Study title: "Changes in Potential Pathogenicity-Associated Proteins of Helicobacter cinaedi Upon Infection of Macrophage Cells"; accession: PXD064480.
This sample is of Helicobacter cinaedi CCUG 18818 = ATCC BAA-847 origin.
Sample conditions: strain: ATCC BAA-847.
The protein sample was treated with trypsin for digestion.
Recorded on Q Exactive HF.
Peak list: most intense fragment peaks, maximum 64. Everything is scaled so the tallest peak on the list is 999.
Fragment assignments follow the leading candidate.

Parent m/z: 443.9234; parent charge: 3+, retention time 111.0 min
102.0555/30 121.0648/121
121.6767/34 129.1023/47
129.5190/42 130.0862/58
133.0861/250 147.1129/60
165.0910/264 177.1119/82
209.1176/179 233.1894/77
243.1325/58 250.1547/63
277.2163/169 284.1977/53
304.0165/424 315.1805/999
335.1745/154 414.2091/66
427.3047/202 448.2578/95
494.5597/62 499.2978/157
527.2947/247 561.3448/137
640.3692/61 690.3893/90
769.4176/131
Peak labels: 102.0555 [immonium E], 129.1023 [y1-H2O], 130.0862 [y1-NH3], 147.1129 [y1], 284.1977 [GLL internal], 335.1745 [y3], 414.2091 [b4], 448.2578 [y4], 499.2978 [a5], 527.2947 [b5], 561.3448 [y5], 640.3692 [b6], 690.3893 [y6], 769.4176 [b7]
First choice: AREGLLELLGMK - 99%
Modifications: none | Elemental formula: C58H104N16O17S | Monoisotopic mass: 1328.7486 Da | Mass error: -0.2 ppm | Explained intensity: 31% | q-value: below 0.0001